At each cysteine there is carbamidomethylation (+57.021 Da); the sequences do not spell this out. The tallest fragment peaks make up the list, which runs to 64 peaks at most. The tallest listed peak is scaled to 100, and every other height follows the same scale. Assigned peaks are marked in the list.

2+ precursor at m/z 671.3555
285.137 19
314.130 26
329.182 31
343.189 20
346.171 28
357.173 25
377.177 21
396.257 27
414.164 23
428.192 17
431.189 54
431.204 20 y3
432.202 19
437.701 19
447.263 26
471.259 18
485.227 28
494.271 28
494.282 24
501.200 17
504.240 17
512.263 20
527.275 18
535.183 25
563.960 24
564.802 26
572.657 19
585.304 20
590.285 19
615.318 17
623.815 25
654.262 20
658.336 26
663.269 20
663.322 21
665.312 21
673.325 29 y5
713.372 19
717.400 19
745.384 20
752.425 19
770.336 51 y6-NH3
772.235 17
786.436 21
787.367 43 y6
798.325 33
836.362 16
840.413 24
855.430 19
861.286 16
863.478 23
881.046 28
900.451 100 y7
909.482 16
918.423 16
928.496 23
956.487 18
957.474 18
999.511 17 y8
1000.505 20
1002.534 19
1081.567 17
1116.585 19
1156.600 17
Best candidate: LTGAVINEIFQH (prob. 90%)
Mods: none
Chemical formula: C61H96N16O18
Precursor mass error: -9.2 ppm
Explained intensity: 17%
Specificity: one end was not made by the enzyme

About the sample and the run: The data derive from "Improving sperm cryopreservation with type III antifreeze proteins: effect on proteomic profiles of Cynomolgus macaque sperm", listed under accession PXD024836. Recorded for this sample: organism: Macaca fascicularis; material: sperm. Protease used: trypsin. The spectra were recorded on timsTOF Pro.